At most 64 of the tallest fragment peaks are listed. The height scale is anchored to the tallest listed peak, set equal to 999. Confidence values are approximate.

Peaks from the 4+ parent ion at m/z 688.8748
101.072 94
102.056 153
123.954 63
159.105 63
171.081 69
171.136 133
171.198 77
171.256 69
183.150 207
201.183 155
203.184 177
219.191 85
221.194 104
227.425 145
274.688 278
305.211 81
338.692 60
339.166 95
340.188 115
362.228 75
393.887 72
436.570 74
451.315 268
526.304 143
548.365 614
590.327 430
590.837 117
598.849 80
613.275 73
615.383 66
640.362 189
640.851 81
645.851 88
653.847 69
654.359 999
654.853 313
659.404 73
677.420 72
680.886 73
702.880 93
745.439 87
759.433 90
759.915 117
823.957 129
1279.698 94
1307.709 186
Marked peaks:
451.315  y1 +K(itraq8)
548.365  y2 +P
274.688  y2^2
677.420  y3 +E
362.228  b1 +(itraq8)-G
615.383  b3 +PR
526.304  b7^2
590.327  b8^2 +Q
1307.709  b9 +Q
654.359  b9^2
702.880  b10^2 +P
759.433  b11^2 +I
823.957  b12^2 +E
659.404  y3-H2O
645.851  b9-NH3^2
340.188  PIE internal
101.072  immonium Q
102.056  immonium E
305.211  intact tag
Plausible peptides:
  (itraq8)-GPRPPNQQQPIEGTDGVEPK(itraq8) (99%)
Precursor error: -2.3 ppm
Matched intensity: 58%
Cleavages seen: 11 of 19
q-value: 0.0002
Measured neutral mass: 2751.470 Da
Order not shown by the fragments: P2-R3, P4-Q7, G13-V17

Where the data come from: Sample source (organism): Capra hircus. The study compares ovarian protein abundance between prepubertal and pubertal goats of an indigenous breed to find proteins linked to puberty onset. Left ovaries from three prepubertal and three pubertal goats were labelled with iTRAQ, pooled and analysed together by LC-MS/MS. Sample details: strain: Anhui white goat; material: ovary; itraq mix: prepubertal and pubertal ovaries. Digest: trypsin. Instrument of acquisition: Q Exactive HF.